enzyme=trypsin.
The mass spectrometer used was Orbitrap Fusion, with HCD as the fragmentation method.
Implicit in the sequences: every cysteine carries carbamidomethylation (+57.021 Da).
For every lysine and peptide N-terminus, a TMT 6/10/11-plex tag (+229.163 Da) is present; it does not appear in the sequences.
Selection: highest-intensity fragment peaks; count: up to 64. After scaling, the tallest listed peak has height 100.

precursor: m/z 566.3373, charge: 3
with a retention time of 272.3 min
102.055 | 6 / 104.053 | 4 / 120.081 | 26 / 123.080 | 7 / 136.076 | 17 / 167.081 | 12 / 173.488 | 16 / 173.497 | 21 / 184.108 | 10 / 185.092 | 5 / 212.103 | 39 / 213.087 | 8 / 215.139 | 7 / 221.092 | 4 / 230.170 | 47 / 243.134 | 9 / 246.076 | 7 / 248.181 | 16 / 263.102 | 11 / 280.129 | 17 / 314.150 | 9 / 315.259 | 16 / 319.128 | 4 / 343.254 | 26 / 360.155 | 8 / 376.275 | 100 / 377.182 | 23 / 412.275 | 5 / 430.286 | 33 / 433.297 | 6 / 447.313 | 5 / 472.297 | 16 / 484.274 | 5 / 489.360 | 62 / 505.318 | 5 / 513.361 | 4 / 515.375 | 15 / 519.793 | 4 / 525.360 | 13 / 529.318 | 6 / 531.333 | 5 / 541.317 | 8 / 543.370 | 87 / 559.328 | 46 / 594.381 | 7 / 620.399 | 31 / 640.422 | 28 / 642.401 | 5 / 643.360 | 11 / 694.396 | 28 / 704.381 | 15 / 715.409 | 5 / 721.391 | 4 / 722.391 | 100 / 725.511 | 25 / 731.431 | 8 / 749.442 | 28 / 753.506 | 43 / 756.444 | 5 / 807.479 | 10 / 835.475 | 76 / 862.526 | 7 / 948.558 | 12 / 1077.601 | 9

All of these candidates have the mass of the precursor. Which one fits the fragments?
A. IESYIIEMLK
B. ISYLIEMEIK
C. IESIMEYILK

Option: A; peptide: IESYIIEMLK.

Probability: 0.99
Explained peaks: 376.28 is y1; 489.36 is y2; 620.40 is y3; 749.44 is y4; 862.53 is y5; 343.25 is b1; 472.30 is b2; 559.33 is b3; 722.39 is b4; 835.48 is b5; 948.56 is b6; 1077.60 is b7; 731.43 is y4-H2O; 541.32 is b3-H2O; 704.38 is b4-H2O; 315.26 is a1; 531.33 is a3; 694.40 is a4; 807.48 is a5; 215.14 is IE-CO internal; 243.13 is IE internal; 102.06 is E immonium; 104.05 is M immonium; 136.08 is Y immonium; 230.17 is intact tag